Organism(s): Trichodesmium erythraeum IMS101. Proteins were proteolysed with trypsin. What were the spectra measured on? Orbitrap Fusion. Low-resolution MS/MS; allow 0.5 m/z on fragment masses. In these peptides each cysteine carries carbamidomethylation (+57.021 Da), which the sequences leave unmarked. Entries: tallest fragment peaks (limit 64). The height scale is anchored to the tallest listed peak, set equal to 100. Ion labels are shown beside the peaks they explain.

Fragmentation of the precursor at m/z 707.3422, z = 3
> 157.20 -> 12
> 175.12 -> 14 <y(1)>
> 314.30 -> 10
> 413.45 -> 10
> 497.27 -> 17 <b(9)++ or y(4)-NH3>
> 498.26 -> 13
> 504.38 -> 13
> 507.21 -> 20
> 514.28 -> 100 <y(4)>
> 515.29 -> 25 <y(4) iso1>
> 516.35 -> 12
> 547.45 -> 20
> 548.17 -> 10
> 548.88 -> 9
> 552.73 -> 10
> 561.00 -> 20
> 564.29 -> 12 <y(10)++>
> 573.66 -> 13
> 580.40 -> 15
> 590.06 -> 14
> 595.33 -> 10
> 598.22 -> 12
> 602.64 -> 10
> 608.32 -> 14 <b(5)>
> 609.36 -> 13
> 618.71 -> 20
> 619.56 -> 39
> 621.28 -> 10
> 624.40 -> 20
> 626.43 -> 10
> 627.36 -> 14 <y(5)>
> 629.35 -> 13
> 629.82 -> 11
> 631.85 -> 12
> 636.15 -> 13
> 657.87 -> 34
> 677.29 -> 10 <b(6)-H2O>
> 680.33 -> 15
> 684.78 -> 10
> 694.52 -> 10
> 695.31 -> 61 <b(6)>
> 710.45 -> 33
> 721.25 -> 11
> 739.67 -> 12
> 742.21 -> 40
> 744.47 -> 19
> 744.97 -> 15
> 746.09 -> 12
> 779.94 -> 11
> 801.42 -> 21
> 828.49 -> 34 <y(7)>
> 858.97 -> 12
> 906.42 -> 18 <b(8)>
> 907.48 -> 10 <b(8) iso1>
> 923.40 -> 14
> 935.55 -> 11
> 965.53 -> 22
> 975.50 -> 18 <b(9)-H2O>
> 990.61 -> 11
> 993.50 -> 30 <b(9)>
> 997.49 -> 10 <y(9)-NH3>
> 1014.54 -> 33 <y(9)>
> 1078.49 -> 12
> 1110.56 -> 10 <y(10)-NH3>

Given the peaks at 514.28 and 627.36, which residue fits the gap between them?
The spacing comes out at 113.08. That corresponds to leucine or isoleucine (L/I), residue mass 113.08.

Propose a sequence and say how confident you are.
RYNSSSPNSLGENSLPQNR
Reliability: 0.99

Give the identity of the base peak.
The ion y(4) accounts for m/z 514.28: the last 4 residues (PQNR), charge 1+.